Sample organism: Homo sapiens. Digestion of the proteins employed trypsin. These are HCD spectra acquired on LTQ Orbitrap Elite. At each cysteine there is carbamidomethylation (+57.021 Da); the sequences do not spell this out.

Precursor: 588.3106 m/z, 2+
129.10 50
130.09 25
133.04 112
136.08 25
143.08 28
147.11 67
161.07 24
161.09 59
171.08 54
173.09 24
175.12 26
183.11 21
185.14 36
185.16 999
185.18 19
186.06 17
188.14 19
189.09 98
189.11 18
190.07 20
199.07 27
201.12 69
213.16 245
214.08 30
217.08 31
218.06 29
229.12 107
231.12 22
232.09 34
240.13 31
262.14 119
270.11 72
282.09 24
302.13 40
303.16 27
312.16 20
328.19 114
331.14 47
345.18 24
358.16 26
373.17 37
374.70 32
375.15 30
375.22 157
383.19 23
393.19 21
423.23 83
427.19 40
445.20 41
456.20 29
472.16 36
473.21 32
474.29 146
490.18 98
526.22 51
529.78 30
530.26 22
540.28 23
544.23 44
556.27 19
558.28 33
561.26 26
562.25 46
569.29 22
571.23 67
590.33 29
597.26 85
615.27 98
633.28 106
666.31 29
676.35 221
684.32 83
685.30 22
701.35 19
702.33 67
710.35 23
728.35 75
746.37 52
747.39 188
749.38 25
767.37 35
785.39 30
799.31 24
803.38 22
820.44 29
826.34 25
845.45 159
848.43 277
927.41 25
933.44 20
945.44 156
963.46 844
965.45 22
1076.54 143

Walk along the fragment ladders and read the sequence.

Precursor m/z 588.3106, charge 2+, neutral mass 1174.607 Da.

y series from the C-terminal end, starting value H2O + H+ (19.018):
y1 147.11: +128.09 = K
y2 262.14: +115.03 = D
y3 375.22: +113.08 = L/I
y4 474.29: +99.07 = V
y6 676.35: +202.06 = a gap, perhaps A + M, or D + S
y7 747.39: +71.04 = A
y8 848.43: +101.04 = T
y9 963.46: +115.03 = D
y10 1076.54: +113.08 = L/I
From the last y ion to the intact peptide (MH+): 99.07 = V

b ladder from the N-terminus, baseline proton = 1.007:
b2 213.16: +212.15 = a gap, perhaps L/I + V
b3 328.19: +115.03 = D
b(n) 702.33: +374.14 = a stretch that the mass alone does not identify

Result: VLDTA<202.06>VLDK, incomplete where a mass is shown. Each L may be isoleucine.

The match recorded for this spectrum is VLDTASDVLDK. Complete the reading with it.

202.06 Da is SD, whose residues add up to 202.059.
Its calculated mass is 1174.608 Da, and the precursor gives 1174.607.

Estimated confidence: near certain, 99%
Peak assignments: 147.11 = y1; 262.14 = y2; 375.22 = y3; 474.29 = y4; 676.35 = y6; 747.39 = y7; 848.43 = y8; 963.46 = y9; 1076.54 = y10; 213.16 = b2; 328.19 = b3; 702.33 = b7; 129.10 = y1-H2O; 130.09 = y1-NH3; 530.26 = y10-NH3^2; 569.29 = b6-H2O; 684.32 = b7-H2O; 185.16 = a2; 173.09 = internal-TA; 189.09 = internal-DT-CO; 199.07 = internal-DT-H2O; 201.12 = internal-LD-CO; 217.08 = internal-DT; 229.12 = internal-LD; 302.13 = internal-SDV; 373.17 = internal-ASDV